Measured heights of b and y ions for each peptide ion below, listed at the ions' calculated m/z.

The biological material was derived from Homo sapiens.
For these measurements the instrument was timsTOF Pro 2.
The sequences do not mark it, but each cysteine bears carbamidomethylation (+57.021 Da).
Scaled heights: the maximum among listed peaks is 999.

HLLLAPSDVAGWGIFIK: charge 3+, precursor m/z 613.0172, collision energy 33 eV
mz:251.150 int:436 b(2)
mz:364.234 int:432 b(3)
mz:407.265 int:547 y(3)
mz:424.237 int:484 b(8)++
mz:477.318 int:615 b(4)
mz:495.792 int:139 y(9)++
mz:520.349 int:270 y(4)
mz:548.355 int:999 b(5)
mz:577.371 int:389 y(5)
mz:732.440 int:258 b(7)
mz:763.450 int:234 y(6)
mz:820.472 int:278 y(7)
mz:847.467 int:745 b(8)
mz:891.509 int:563 y(8)
mz:946.536 int:262 b(9)
mz:990.577 int:242 y(9)
mz:1017.573 int:301 b(10)
mz:1074.594 int:400 b(11)
mz:1105.604 int:380 y(10)
mz:1192.636 int:274 y(11)

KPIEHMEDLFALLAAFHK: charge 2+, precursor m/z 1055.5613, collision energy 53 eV
mz:339.239 int:330 b(3)
mz:468.282 int:418 b(4)
mz:502.277 int:999 y(4)
mz:573.314 int:418 y(5)
mz:686.398 int:251 y(6)
mz:1424.724 int:229 b(12)
mz:1608.845 int:238 b(14)

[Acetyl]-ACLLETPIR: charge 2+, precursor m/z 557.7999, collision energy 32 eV
mz:274.086 int:563 b(2)
mz:385.256 int:186 y(3)
mz:387.170 int:441 b(3)
mz:486.303 int:796 y(4)
mz:500.254 int:709 b(4)
mz:615.346 int:999 y(5)
mz:728.430 int:494 y(6)
mz:841.514 int:807 y(7)

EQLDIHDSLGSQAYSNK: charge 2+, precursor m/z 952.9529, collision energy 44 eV
mz:371.193 int:360 b(3)
mz:582.288 int:605 y(5)
mz:710.347 int:999 y(6)
mz:736.362 int:476 b(6)
mz:797.379 int:455 y(7)
mz:851.389 int:421 b(7)
mz:854.400 int:571 y(8)
mz:938.421 int:849 b(8)
mz:967.484 int:360 y(9)
mz:1051.505 int:455 b(9)
mz:1054.516 int:598 y(10)
mz:1108.527 int:693 b(10)
mz:1169.543 int:401 y(11)
mz:1306.602 int:435 y(12)
mz:1323.618 int:272 b(12)

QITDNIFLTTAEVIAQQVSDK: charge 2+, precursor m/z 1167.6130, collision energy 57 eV
mz:343.198 int:218 b(3)
mz:349.172 int:337 y(3)
mz:448.240 int:124 y(4)
mz:458.225 int:423 b(4)
mz:572.267 int:512 b(5)
mz:576.299 int:512 y(5)
mz:685.352 int:999 b(6)
mz:704.357 int:448 y(6)
mz:775.394 int:282 y(7)
mz:832.420 int:260 b(7)
mz:888.479 int:598 y(8)
mz:945.504 int:226 b(8)
mz:987.547 int:478 y(9)
mz:1116.589 int:329 y(10)
mz:1147.599 int:38 b(10)
mz:1187.627 int:363 y(11)
mz:1218.636 int:465 b(11)
mz:1288.674 int:410 y(12)
mz:1389.722 int:312 y(13)
mz:1502.806 int:149 y(14)

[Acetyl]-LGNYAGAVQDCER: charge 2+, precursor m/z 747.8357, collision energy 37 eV
mz:327.166 int:387 b(3)
mz:464.192 int:432 y(3)
mz:579.219 int:414 y(4)
mz:707.278 int:914 y(5)
mz:806.346 int:522 y(6)
mz:877.383 int:481 y(7)
mz:934.405 int:477 y(8)
mz:1005.442 int:999 y(9)
mz:1168.505 int:419 y(10)

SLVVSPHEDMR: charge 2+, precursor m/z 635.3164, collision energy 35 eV
mz:300.192 int:509 b(3)
mz:306.159 int:618 y(2)
mz:399.260 int:668 b(4)
mz:421.186 int:475 y(3)
mz:486.292 int:232 b(5)
mz:550.229 int:485 y(4)
mz:687.288 int:574 y(5)
mz:784.341 int:955 y(6)
mz:871.373 int:702 y(7)
mz:964.473 int:440 b(9)
mz:970.441 int:999 y(8)
mz:1069.510 int:311 y(9)

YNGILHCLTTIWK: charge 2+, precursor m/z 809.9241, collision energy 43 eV
mz:333.192 int:726 y(2)
mz:335.135 int:999 b(3)
mz:446.276 int:833 y(3)
mz:448.219 int:879 b(4)
mz:698.362 int:500 b(6)
mz:761.456 int:713 y(6)
mz:858.393 int:706 b(7)
mz:921.486 int:639 y(7)
mz:971.477 int:353 b(8)
mz:1058.545 int:373 y(8)
mz:1072.524 int:413 b(9)
mz:1171.629 int:619 y(9)
mz:1286.656 int:486 b(11)
mz:1341.735 int:406 y(11)

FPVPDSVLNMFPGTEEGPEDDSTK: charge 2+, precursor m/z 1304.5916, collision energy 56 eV
mz:977.406 int:860 y(9)
mz:1106.448 int:999 y(10)
mz:1247.613 int:797 b(11)
mz:1361.570 int:999 y(13)
mz:1508.639 int:721 y(14)

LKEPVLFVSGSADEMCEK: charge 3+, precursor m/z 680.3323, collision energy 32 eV
mz:436.186 int:379 y(3)
mz:463.789 int:386 b(8)++
mz:513.697 int:347 y(9)++
mz:567.227 int:266 y(4)
mz:567.350 int:410 b(5)
mz:606.747 int:326 y(11)++
mz:672.364 int:298 b(13)++
mz:680.434 int:396 b(6)
mz:696.269 int:298 y(5)
mz:811.296 int:999 y(6)
mz:827.503 int:260 b(7)
mz:882.333 int:238 y(7)
mz:926.571 int:287 b(8)
mz:969.365 int:284 y(8)
mz:1026.387 int:245 y(9)
mz:1070.625 int:256 b(10)
mz:1113.419 int:231 y(10)
mz:1212.487 int:343 y(11)

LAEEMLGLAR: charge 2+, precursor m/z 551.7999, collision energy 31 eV
mz:359.240 int:285 y(3)
mz:416.262 int:308 y(4)
mz:443.214 int:268 b(4)
mz:529.346 int:270 y(5)
mz:574.254 int:158 b(5)
mz:660.386 int:999 y(6)
mz:744.360 int:218 b(7)
mz:789.429 int:373 y(7)
mz:918.471 int:320 y(8)
mz:989.508 int:265 y(9)

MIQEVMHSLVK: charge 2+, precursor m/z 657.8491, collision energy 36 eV
mz:373.190 int:789 b(3)
mz:446.297 int:881 y(4)
mz:502.233 int:621 b(4)
mz:583.356 int:722 y(5)
mz:714.397 int:562 y(6)
mz:732.342 int:697 b(6)
mz:813.465 int:999 y(7)
mz:942.508 int:890 y(8)
mz:1069.517 int:537 b(9)
mz:1070.566 int:613 y(9)
mz:1168.585 int:218 b(10)
mz:1183.650 int:562 y(10)

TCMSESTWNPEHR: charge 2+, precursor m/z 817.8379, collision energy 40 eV
mz:262.086 int:952 b(2)
mz:312.178 int:567 y(2)
mz:480.158 int:467 b(4)
mz:538.273 int:999 y(4)
mz:609.201 int:709 b(5)
mz:652.316 int:662 y(5)
mz:696.233 int:485 b(6)
mz:797.280 int:532 b(7)
mz:838.395 int:130 y(6)
mz:939.443 int:934 y(7)
mz:1026.475 int:792 y(8)
mz:1097.403 int:591 b(9)
mz:1155.518 int:360 y(9)
mz:1242.550 int:579 y(10)
mz:1373.590 int:355 y(11)